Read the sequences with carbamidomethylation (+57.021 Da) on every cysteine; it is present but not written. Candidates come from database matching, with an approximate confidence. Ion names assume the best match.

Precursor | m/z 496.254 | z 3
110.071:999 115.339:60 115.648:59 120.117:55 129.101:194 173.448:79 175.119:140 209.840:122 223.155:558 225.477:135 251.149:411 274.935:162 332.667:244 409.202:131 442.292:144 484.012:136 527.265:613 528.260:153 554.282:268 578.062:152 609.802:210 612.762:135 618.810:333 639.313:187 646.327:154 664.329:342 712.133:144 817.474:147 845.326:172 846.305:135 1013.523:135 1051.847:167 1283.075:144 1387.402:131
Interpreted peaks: 175.119 [y1] | 527.265 [y4] | 664.329 [y5] | 332.667 [y5(2+)] | 554.282 [y10(2+)] | 618.810 [y11(2+)] | 251.149 [b2] | 639.313 [b6] | 646.327 [y5-18] | 609.802 [y11-18(2+)] | 223.155 [a2] | 110.071 [Imm-H]
Proposed peptide: HIETSAALHHNTR
Estimated confidence: near certain, 99%
Calculated monoisotopic mass: 1485.7437 Da | Share of listed intensity explained: 61% | Bonds covered: 6 of 12 | Observed mass: 1485.740 Da

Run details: Sample conditions: run type: standard. The peptide ions were fragmented by HCD. Origin: chemical peptide synthesis.